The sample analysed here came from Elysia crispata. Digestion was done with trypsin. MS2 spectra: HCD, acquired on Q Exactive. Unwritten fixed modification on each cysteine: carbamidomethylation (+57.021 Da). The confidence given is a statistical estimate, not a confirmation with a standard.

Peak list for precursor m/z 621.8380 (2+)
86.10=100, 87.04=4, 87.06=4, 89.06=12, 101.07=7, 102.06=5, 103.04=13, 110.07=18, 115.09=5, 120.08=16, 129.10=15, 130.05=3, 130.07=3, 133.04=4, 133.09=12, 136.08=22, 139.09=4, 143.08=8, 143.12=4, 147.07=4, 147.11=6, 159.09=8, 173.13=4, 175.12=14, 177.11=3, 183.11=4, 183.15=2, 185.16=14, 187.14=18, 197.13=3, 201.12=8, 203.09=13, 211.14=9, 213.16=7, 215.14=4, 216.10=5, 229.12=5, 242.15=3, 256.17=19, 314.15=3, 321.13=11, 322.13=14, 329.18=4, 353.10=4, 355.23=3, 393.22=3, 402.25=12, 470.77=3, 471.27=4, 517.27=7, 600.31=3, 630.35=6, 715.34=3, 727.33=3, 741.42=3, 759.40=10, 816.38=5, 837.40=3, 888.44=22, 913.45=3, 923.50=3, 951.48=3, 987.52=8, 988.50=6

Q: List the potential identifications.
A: AALVEELDNLR, 0.99

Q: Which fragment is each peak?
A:
86.10: imm(L/I)
87.06: imm(N)
102.06: imm(E)
115.09: a2
143.08: b2
175.12: y1
256.17: b3
355.23: b4
402.25: y3
517.27: y4
630.35: y5
759.40: y6
888.44: y7
987.52: y8

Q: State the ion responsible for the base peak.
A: m/z 86.10 is assigned as imm(L/I), that is, the immonium ion of leucine or isoleucine.

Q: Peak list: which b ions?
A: b2, b3 and b4.

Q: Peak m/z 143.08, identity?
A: m/z: 143.08 | Ion: b2 | Description: the first 2 residues (AA), charge 1+

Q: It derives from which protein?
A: Glucosidase 2 subunit beta (RRG08_032244, A0AAE1AZT4), residues 174 to 184.